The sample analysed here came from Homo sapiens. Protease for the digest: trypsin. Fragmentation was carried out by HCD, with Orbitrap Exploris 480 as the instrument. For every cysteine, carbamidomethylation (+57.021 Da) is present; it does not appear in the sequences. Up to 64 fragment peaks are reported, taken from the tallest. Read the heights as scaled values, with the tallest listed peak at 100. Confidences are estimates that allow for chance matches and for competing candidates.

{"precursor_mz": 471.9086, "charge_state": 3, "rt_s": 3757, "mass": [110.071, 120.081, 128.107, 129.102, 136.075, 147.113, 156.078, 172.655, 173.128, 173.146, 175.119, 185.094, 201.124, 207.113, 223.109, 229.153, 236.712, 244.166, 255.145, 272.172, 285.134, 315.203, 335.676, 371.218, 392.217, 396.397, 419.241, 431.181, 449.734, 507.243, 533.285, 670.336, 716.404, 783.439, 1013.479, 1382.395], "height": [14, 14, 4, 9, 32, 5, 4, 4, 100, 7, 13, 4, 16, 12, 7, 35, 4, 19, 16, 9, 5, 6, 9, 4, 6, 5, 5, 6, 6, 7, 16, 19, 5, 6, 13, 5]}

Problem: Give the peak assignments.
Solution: 175.12 is y1 +R, 272.17 is y2 +P, 419.24 is y3 +F, 533.29 is y4 +N, 670.34 is y5 +H, 335.68 is y5^2, 392.22 is y6^2 +L, 449.73 is y7^2 +D, 1013.48 is y8 +D, 507.24 is y8^2, 201.12 is b2 +SL, 255.15 is y2-NH3, 173.13 is a2, 431.18 is SLDD internal, 110.07 is imm. H, 120.08 is imm. F

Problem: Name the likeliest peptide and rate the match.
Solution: SLSLDDLHNFPR
How sure: firm